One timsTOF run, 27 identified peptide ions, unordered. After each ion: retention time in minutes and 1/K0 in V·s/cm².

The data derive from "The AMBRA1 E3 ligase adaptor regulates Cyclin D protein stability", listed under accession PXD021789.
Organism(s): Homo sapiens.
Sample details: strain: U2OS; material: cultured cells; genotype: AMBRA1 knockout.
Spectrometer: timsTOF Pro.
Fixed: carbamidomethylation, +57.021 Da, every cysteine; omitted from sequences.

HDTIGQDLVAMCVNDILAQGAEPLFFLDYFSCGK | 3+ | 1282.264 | 46.8 min | 1.191
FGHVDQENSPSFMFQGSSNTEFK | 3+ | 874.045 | 21.6 min | 0.966
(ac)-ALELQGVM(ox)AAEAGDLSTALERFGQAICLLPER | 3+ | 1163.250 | 41.0 min | 1.144
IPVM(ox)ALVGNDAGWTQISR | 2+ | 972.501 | 25.4 min | 1.184
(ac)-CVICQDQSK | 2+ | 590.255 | 4.2 min | 0.904
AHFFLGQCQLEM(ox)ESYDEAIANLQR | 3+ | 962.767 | 27.7 min | 1.033
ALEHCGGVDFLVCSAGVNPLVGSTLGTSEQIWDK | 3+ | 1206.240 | 33.8 min | 1.135
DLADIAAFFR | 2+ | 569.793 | 33.3 min | 0.881
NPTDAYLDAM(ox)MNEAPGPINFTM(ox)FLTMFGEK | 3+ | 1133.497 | 42.8 min | 1.119
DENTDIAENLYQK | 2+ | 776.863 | 16.4 min | 1.035
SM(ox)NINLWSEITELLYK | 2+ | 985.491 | 41.6 min | 1.196
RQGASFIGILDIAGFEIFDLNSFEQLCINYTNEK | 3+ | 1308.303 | 46.8 min | 1.204
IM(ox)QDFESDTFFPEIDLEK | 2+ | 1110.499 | 29.8 min | 1.252
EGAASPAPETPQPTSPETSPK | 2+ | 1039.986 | 11.3 min | 1.204
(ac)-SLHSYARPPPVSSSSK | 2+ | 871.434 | 20.1 min | 1.133
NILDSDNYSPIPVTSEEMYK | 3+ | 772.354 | 18.6 min | 1.005
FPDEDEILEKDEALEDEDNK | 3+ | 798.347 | 20.9 min | 0.937
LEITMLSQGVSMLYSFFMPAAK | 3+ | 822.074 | 47.0 min | 1.062
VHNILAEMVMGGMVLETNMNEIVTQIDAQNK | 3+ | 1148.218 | 45.5 min | 1.121
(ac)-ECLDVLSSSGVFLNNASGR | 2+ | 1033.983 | 22.0 min | 1.196
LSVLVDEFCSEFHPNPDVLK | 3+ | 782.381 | 29.6 min | 0.986
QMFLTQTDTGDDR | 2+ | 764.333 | 14.9 min | 1.024
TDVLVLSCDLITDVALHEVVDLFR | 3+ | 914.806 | 47.0 min | 1.050
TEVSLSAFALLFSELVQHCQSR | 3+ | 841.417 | 43.1 min | 1.071
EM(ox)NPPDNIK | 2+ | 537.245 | 4.8 min | 0.864
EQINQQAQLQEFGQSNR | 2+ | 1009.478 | 15.5 min | 1.151
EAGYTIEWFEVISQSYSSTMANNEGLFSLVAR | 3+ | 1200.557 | 44.5 min | 1.171